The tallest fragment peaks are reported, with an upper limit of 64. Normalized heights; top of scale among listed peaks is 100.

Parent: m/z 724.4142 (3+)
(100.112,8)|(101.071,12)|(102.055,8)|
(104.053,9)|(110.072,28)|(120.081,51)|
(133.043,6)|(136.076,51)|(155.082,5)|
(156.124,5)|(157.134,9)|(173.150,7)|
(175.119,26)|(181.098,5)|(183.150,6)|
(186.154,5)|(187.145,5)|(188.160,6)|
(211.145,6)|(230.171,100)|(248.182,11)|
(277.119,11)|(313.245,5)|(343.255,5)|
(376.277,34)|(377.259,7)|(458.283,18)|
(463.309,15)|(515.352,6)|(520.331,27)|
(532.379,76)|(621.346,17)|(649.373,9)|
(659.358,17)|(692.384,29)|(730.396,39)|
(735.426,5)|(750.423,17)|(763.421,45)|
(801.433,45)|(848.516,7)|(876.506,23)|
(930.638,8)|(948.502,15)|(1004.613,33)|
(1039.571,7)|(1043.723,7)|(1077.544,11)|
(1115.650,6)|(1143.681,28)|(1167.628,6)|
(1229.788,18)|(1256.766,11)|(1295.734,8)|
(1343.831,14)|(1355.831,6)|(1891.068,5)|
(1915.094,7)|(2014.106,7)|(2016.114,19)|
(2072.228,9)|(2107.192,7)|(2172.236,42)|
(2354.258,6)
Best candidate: (+229.16)-K(+100.02)YAALYQPLFDK(+229.16)R
Chance of being right: 0.90
Modifications: a TMT 6/10/11-plex tag on the N-terminus, succinylation on K1 and a TMT 6/10/11-plex tag on K12 | Calculated monoisotopic mass: 2170.2192 Da | Explained intensity: 48% | Cleavages seen: 9 of 12 | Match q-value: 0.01 | Source protein: Nucleosome assembly protein 1-like 4 (NAP1L4, Q99733) | Location: 94-106 | Organism: Homo sapiens | Measured neutral mass: 2170.221 Da
Interpreted peaks: {"Q immonium": 101.071, "F immonium": 120.081, "Y immonium": 136.076, "y(1)": 175.119, "intact tag": 230.171, "b(1)": 458.283, "y(2)-NH3": 515.352, "y(2)": 532.379, "b(2)": 621.346, "b(3)": 692.384, "a(4)": 735.426, "b(4)": 763.421, "a(5)": 848.516, "b(5)": 876.506, "y(6)": 1004.613, "b(6)": 1039.571, "y(7)-NH3": 1115.650, "b(7)": 1167.628, "y(8)": 1295.734}

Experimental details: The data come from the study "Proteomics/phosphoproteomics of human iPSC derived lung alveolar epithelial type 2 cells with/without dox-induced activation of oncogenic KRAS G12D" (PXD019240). The sample comes from Homo sapiens. The sample: strain: iPSC line with NKX2-1 GFP and SFTPC tdTomato reporters; material: iPSC-derived alveolar epithelial type 2 cells; genotype: doxycycline-inducible KRAS G12D in AAVS1; extract: whole proteome; tmt mix: doxycycline vs vehicle. Digestion enzyme: trypsin. Mass spectrometer used: Q Exactive HF-X. Fragments with a clear isotope pattern were recalculated as singly charged ions.